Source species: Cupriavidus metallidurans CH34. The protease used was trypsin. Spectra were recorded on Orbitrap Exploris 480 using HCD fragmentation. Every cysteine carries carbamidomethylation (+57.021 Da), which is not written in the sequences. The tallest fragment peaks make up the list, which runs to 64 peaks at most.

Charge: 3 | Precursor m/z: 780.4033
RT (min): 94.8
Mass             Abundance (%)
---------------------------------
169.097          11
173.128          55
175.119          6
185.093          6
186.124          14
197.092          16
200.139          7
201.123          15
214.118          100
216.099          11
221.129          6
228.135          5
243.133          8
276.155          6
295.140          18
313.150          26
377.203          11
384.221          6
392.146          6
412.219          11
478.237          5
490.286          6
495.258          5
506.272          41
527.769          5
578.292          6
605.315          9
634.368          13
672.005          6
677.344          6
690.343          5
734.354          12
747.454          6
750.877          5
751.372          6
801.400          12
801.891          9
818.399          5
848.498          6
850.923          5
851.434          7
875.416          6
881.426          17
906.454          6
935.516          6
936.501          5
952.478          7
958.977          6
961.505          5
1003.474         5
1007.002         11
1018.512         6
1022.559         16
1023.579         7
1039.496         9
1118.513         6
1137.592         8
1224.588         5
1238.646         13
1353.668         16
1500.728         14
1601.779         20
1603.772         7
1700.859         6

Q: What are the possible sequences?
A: {"VNIPSQVTFDTDSSTIKPSFR": 0.99}

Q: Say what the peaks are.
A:
internal-VT-CO 173.128
y(1) 175.119
internal-PS 185.093
a(2) 186.124
b(2)-NH3 197.092
internal-NI-CO 200.139
internal-VT 201.123
b(2) 214.118
internal-SQ 216.099
internal-NI 228.135
internal-PSQ-H2O 295.140
internal-PSQ 313.150
internal-NIPS 412.219
y(4) 506.272
y(5) 634.368
y(12)++ 677.344
y(6) 747.454
y(13)++ 750.877
y(13)++ isotope 751.372
y(14)++ 801.400
y(7) 848.498
y(15)++ 850.923
y(16)-NH3++ 906.454
y(8) 935.516
y(18)++ 1007.002
y(9) 1022.559
y(10) 1137.592
y(11) 1238.646
y(12) 1353.668
y(13) 1500.728
y(14) 1601.779
y(15) 1700.859

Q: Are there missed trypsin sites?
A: None present.

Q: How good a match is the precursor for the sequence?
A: The error is +3.2 ppm, given a calculated m/z of 780.4008.

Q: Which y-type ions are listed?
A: y1, y4, y5, y6, y7, y8, y9, y10, y11, y12, y13, y14, y15 and y18.

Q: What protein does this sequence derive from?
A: Outer membrane protein, OmpA/MotB family(Modular protein) (ompA, Q1LJN5), residues 181 to 201.